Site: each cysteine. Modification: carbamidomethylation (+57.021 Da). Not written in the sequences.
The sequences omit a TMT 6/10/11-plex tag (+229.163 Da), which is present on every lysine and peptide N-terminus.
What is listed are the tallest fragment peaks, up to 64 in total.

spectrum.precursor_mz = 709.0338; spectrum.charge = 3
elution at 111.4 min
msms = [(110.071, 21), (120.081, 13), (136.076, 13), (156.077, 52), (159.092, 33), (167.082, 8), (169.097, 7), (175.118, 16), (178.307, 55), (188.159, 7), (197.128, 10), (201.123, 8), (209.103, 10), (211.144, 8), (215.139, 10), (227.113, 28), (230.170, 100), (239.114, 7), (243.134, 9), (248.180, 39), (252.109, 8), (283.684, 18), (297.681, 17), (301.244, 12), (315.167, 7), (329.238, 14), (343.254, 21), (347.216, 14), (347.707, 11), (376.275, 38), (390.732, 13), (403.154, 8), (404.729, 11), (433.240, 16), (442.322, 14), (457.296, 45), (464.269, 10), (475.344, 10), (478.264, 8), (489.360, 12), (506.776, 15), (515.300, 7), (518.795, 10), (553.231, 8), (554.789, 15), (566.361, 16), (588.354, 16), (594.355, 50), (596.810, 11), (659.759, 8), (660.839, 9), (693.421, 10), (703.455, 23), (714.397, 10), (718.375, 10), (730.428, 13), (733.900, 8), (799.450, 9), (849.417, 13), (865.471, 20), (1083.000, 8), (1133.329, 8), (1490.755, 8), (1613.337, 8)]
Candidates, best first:
* LNHVGDWGTQFGMLIAH [almost certain, 99%]
Modifications: only the fixed ones
Mass error: +0.8 ppm
Intensity explained: 45%
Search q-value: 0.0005
From protein: Arginine--tRNA ligase, cytoplasmic (Rars1, Q9D0I9)
Location: 235-251
Species: Mus musculus
Termini: one end was not made by the enzyme
Interpreted peaks:
imm. H 110.071
imm. F 120.081
y1 156.077
imm. W 159.092
y2-H2O 209.103
y2 227.113
cleaved tag 230.170
b3(2+) 297.681
b1 343.254
b4(2+) 347.216
b6(2+) 433.240
b2 457.296
b8(2+) 554.789
a3 566.361
b3 594.355
b4 693.421
b6 865.471

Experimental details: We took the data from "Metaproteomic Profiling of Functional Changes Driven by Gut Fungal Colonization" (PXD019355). The sample was prepared from Mus musculus. Sample conditions: material: jejunal tissue. Digestion was done with trypsin. How were the spectra acquired? On Orbitrap Fusion Lumos, using HCD.